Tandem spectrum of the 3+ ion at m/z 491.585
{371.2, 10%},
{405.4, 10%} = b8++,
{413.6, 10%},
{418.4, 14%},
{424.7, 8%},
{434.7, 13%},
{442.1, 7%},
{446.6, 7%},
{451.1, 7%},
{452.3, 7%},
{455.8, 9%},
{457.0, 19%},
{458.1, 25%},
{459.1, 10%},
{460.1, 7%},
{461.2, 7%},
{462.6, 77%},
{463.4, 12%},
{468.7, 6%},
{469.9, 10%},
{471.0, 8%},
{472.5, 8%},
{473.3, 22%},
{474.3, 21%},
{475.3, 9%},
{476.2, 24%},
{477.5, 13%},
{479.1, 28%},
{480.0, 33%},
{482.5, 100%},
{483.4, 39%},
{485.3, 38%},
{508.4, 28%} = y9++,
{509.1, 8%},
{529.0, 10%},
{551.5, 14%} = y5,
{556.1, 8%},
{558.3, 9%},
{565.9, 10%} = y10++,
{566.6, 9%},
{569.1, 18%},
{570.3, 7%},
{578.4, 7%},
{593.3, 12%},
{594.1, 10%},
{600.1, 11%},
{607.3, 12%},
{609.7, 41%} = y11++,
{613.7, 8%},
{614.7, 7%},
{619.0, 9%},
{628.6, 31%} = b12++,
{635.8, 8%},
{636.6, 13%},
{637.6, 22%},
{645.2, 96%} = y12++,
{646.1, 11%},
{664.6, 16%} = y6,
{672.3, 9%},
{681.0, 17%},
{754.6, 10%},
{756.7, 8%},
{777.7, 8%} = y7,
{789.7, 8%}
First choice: SPASDTHIIFGEAK (very strong, 98%)
Modified residues: none
Elemental formula: C65H101N17O22
Monoisotopic mass: 1471.7307 Da
Intensity explained: 23%
Backbone bonds with an ion: 8 of 13
Observed mass: 1471.733 Da
Order not shown by the fragments: S1-P2, T6-H7, F10-E12, A13-K14

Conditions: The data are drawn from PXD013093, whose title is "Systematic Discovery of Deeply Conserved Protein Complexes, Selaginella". The material is from Selaginella moellendorffii. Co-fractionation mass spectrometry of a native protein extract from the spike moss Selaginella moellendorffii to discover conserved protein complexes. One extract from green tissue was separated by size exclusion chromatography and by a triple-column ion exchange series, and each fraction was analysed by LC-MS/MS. Protease for the digest: trypsin. Spectrometer: Orbitrap Fusion Lumos. The fragment scans are low resolution (about ±0.5 m/z).